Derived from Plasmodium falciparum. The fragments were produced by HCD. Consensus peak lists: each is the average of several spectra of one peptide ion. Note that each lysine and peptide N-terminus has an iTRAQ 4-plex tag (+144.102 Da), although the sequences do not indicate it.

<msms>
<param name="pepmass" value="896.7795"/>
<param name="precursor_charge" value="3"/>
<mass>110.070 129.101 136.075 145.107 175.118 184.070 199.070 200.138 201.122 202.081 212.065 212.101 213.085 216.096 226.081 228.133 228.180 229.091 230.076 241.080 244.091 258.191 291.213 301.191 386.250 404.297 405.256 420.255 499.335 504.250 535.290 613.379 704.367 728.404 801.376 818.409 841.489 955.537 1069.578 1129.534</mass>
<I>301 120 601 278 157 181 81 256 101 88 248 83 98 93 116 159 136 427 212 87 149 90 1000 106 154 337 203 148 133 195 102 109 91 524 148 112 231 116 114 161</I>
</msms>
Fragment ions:
tag ion 145.11
y1 175.12
b1 258.19
b2 386.25
b3 499.34
y4 504.25
b4 613.38
y6 704.37
b5 728.40
y7-NH3 801.38
y7 818.41
b6 841.49
b7 955.54
b8 1069.58
y10-CH4SO 1129.53
Leading candidate: LQLNDINNVNNVNNM[Oxidation]NSINNTR (confident)
Formula: C105[13C]3H182N37[15N]O40S
Intensity explained: 32%
Cleavages seen: 12 of 21
Residues whose order the peaks leave open: V9-M15, S17-I18, N19-T21